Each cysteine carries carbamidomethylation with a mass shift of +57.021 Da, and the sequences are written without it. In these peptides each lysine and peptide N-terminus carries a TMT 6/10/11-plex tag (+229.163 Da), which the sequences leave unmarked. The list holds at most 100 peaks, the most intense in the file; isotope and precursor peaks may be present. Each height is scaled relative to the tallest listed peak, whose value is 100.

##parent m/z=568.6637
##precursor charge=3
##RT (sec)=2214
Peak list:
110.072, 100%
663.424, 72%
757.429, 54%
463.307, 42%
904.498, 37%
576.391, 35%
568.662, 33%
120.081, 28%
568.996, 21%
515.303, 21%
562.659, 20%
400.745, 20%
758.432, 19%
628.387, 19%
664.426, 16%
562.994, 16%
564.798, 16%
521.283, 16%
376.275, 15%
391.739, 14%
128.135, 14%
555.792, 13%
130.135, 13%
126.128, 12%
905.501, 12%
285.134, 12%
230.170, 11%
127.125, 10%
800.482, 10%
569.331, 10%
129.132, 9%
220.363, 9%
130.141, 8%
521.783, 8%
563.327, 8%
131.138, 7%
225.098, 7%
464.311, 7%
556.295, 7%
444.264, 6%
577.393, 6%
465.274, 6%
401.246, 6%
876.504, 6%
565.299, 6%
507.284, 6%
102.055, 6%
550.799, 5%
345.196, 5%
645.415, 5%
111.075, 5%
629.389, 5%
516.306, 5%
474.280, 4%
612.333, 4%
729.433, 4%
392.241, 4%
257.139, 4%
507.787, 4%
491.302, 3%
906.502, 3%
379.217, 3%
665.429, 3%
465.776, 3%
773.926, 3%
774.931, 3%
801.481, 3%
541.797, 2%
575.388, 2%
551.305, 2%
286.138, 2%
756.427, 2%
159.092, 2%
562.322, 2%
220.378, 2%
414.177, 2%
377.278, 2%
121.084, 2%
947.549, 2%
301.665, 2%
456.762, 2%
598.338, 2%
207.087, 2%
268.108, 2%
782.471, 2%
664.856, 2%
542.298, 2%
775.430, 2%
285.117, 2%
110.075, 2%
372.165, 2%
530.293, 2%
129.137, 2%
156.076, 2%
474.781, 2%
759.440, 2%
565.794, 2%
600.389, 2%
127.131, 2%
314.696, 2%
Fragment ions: [(376.275, "y1 +K"), (463.307, "y2 +S"), (576.391, "y3 +L"), (663.424, "y4 +S"), (800.482, "y5 +H"), (400.745, "y5(2+)"), (947.549, "y6 +F"), (474.280, "y6(2+)"), (345.196, "b1 +D"), (444.264, "b2 +V"), (515.303, "b3 +A"), (628.387, "b4 +I"), (757.429, "b5 +E"), (904.498, "b6 +F"), (521.283, "b7(2+) +H"), (564.798, "b8(2+) +S"), (664.856, "b10(2+) +LS"), (645.415, "y4-H2O"), (782.471, "y5-H2O"), (391.739, "y5-H2O(2+)"), (465.274, "y6-H2O(2+)"), (555.792, "b8-H2O(2+)"), (612.333, "b9-H2O(2+)"), (600.389, "a4"), (729.433, "a5"), (876.504, "a6"), (562.659, "precursor-H2O(3+)"), (568.662, "precursor(3+)"), (207.087, "internal HS-H2O"), (225.098, "internal HS"), (257.139, "internal FH-CO"), (285.134, "internal FH"), (372.165, "internal FHS"), (414.177, "internal EFH"), (102.055, "Imm-E"), (110.072, "Imm-H"), (120.081, "Imm-F"), (230.170, "tag ion"), (126.128, "reporter"), (127.125, "reporter"), (127.131, "reporter"), (128.135, "reporter"), (129.132, "reporter"), (129.137, "reporter"), (130.135, "reporter"), (130.141, "reporter"), (131.138, "reporter"), (111.075, "Imm-H isotope"), (121.084, "Imm-F isotope"), (286.138, "internal FH isotope"), (377.278, "y1 isotope"), (392.241, "y5-H2O(2+) isotope"), (401.246, "y5(2+) isotope"), (464.311, "y2 isotope"), (465.776, "y6-H2O(2+) isotope"), (474.781, "y6(2+) isotope"), (516.306, "b3 isotope"), (521.783, "b7(2+) isotope"), (556.295, "b8-H2O(2+) isotope"), (562.994, "precursor-H2O(3+) isotope"), (563.327, "precursor-H2O(3+) 2nd isotope"), (565.299, "b8(2+) isotope"), (568.996, "precursor(3+) isotope"), (569.331, "precursor(3+) 2nd isotope"), (577.393, "y3 isotope"), (629.389, "b4 isotope"), (664.426, "y4 isotope"), (665.429, "y4 2nd isotope"), (758.432, "b5 isotope"), (759.440, "b5 2nd isotope"), (801.481, "y5 isotope"), (905.501, "b6 isotope"), (906.502, "b6 2nd isotope")]
Putative peptide: DVAIEFHSLSK
Certainty: high, 99%
Formula: C72[13C]8H128N16[15N]2O22 | Matched intensity: 93% | Cleavages seen: 10 of 10 | From protein: Aminotransferase (DQK91_06245, A0A6P1ZI72) | Position in protein: 233-243 | Organism: Oceanidesulfovibrio marinus | Neutral mass: 1702.969 Da

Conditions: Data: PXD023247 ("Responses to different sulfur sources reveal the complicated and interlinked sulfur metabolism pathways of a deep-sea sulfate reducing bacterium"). The material is from Oceanidesulfovibrio marinus. Sample details: run type: fraction series; strain: CS1; material: cells. Protease used: trypsin. MS/MS on Q Exactive Plus, fragmentation by HCD.